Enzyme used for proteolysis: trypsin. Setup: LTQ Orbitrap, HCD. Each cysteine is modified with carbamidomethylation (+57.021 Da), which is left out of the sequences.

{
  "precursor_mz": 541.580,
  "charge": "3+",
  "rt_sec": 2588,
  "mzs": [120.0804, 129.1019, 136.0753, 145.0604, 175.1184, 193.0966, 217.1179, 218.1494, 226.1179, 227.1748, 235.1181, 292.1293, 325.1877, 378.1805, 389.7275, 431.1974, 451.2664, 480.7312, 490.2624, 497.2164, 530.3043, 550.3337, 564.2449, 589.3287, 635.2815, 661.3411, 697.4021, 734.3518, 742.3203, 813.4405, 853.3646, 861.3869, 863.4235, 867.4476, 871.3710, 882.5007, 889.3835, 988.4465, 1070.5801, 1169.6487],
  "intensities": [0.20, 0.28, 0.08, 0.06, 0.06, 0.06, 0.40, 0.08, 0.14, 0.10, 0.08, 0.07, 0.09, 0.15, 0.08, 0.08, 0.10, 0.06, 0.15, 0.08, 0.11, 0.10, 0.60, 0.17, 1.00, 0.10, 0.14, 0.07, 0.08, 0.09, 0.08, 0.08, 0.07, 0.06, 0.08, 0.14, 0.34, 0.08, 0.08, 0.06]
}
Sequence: GSTPHFDFVAGECAK, 99%
Mods: only the fixed ones
Monoisotopic mass: 1621.7195 Da
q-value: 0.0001
Identified fragments:
- 635.2815: y6
- 564.2449: y5
- 889.3835: b8
- 129.1019: y1-H2O
- 120.0804: immonium F
- 378.1805: y3
- 742.3203: b7
- 235.1181: internal PH
- 497.2164: internal PHFD
- 861.3869: a8
- 988.4465: b9
- 871.3710: b8-H2O
- 218.1494: y2
- 734.3518: y7
- 145.0604: b2